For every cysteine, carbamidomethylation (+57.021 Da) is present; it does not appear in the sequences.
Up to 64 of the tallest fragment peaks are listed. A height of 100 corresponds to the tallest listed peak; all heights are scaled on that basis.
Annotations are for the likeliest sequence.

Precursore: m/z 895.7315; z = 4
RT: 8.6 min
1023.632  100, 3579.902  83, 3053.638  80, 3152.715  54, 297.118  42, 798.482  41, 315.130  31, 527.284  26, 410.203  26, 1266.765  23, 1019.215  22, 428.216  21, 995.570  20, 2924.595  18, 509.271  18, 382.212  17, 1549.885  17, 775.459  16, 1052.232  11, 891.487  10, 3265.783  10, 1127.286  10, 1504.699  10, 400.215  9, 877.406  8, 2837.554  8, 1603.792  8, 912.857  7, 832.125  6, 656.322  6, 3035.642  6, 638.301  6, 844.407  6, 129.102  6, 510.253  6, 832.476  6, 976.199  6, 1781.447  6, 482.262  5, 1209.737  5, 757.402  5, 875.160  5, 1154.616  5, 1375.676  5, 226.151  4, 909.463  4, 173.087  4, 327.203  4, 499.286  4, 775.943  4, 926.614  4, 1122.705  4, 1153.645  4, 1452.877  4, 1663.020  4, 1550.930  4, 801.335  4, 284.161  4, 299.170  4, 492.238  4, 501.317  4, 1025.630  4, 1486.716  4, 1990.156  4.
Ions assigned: 501.317: y(4), 798.482: y(7) +PSI, 1023.632: y(9) +PK, 1122.705: y(10) +V, 1209.737: y(11) +S, 1266.765: y(12) +G, 1452.877: y(14) +SV, 1549.885: y(15) +P, 775.459: y(15)^2+, 1663.020: y(16) +L, 1990.156: y(19) +PTE, 995.570: y(19)^2+, 1153.645: y(22)^2+ +GMK, 832.125: y(24)^3+ +TS, 2837.554: y(27) +TLE, 2924.595: y(28) +S, 3053.638: y(29) +E, 3152.715: y(30) +V, 3265.783: y(31) +L, 1127.286: y(32)^3+ +N, 315.130: b(3) +EAN, 428.216: b(4) +L, 527.284: b(5) +V, 656.322: b(6) +E, 844.407: b(8) +ST, 3035.642: y(29)-18, 297.118: b(3)-18, 410.203: b(4)-18, 509.271: b(5)-18, 510.253: b(5)-17, 499.286: a(5), 891.487: parent-17^4+, 3579.902: parent, 284.161: internal-PSV, 299.170: internal-ANL, 327.203: internal-NLV
Best match: EANLVESTLETSGMKPTELPSVGSVPKPSILVNR
Estimated confidence: 0.99
Runners-up: n/a
Formula: C155H263N41O53S | Explained intensity: 80% | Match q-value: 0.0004 | Precursor neutral mass: 3578.897 Da

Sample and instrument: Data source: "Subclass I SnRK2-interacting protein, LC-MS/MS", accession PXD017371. organism=Arabidopsis thaliana. Subclass I SnRK2-GFP or GFP-only expressing Arabidopsis seedlings were treated with mannitol and immunoprecipitated with anti-GFP beads to find interacting proteins. Identified by LC-MS/MS, with GFP-only plants as the control for nonspecific binders. Recorded for this sample: material: seedlings, GFP immunoprecipitate; extract: anti-GFP co-immunoprecipitation. Digestion: trypsin. The instrument was TripleTOF 5600.